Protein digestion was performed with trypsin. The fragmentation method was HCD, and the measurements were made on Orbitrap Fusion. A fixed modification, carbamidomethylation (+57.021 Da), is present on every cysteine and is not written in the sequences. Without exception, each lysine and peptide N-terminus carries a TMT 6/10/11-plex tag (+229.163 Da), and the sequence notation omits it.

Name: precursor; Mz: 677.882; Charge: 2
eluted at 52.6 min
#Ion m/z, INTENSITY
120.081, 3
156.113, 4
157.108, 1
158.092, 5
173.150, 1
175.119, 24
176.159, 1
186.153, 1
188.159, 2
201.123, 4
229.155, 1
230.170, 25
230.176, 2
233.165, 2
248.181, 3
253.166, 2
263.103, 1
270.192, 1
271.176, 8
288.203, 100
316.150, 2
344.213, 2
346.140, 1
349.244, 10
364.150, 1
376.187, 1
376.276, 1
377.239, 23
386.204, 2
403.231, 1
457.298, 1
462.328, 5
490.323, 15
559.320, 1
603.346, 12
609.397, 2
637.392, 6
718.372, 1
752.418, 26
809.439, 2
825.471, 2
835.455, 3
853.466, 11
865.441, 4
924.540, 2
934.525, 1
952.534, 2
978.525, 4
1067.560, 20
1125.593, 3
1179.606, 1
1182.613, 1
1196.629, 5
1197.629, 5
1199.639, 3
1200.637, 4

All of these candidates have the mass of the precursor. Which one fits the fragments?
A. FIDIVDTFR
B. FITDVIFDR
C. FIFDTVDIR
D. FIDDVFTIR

Candidate C, FIFDTVDIR.

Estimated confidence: 0.99
Fragment ions:
mz,ion
288.203,y2
752.418,b4
230.170,cleaved tag
175.119,y1
377.239,b1
1067.560,b7
490.323,b2
603.346,y5
853.466,b5
349.244,a1
271.176,y2-17
637.392,b3
158.092,y1-17
462.328,a2
201.123,int TV
865.441,y7
978.525,y8
835.455,b5-18
120.081,imm(F)
609.397,a3
952.534,b6
386.204,y3-17
825.471,a5
316.150,int DTV
924.540,a6
403.231,y3
364.150,int FDT
270.192,y2-18
718.372,y6
934.525,b6-18
376.187,int IFD
157.108,y1-18
263.103,int FD
346.140,int FDT-18